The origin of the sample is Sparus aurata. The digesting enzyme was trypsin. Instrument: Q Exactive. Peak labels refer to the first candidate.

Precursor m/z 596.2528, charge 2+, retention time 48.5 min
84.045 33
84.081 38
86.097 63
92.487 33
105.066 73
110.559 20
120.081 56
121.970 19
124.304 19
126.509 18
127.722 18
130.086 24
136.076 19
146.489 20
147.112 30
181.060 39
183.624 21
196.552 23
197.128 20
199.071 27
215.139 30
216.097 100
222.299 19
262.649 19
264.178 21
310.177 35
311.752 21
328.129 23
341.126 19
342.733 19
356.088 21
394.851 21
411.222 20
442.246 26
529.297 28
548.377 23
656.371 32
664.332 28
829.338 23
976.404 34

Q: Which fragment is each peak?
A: {"y1": 147.112, "y2": 310.177, "y3": 411.222, "y7": 829.338, "y8": 976.404, "b2": 216.097, "y1-NH3": 130.086, "b2-NH3": 199.071, "Q-NH3 immonium": 84.045, "K-NH3 immonium": 84.081, "F immonium": 120.081, "Y immonium": 136.076}

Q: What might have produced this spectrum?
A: SQFGDDMTYK
Certainty: confident

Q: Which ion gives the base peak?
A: The m/z 216.097 peak is b2, meaning the first 2 residues (SQ), charge 1+.

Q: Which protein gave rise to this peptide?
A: UDP-glucuronosyltransferase (UGT1A1, A0A671XNX3), residues 235 to 244.

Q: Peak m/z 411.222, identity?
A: mz=411.222; ion=y3; description=the last 3 residues (TYK), charge 1+